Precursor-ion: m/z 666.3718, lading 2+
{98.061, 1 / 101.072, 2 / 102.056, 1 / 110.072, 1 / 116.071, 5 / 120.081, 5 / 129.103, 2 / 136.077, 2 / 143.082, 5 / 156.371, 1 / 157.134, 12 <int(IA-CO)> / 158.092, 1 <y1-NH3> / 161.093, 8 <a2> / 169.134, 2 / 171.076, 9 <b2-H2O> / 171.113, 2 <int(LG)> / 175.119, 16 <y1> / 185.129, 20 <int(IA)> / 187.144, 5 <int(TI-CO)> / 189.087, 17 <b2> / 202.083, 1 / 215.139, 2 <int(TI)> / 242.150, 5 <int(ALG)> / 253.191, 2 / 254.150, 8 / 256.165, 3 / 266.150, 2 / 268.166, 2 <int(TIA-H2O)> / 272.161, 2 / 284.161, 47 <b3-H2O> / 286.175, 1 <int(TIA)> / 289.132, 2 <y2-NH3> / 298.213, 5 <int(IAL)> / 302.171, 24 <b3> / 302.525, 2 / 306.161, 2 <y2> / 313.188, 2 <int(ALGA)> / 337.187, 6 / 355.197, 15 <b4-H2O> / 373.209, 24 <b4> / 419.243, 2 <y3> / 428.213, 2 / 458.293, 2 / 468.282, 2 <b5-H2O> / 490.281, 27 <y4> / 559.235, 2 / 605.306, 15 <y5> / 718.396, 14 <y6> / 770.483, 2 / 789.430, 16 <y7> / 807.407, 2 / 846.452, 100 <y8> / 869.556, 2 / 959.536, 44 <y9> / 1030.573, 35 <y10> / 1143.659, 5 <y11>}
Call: STIALGALDALMR
Estimated probability: 0.99
Chemical formula: C57H102N16O18S
Theoretical neutral mass: 1330.7279 Da
Mass error: +0.9 ppm
Matched intensity: 88%
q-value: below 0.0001
Residues whose order the peaks leave open: S1-T2

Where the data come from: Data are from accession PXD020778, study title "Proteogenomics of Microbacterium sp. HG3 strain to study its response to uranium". Species of origin: Microbacterium sp. Conditions of this sample: strain: HG3. Enzyme used for proteolysis: trypsin. The measurements were made on Q Exactive HF.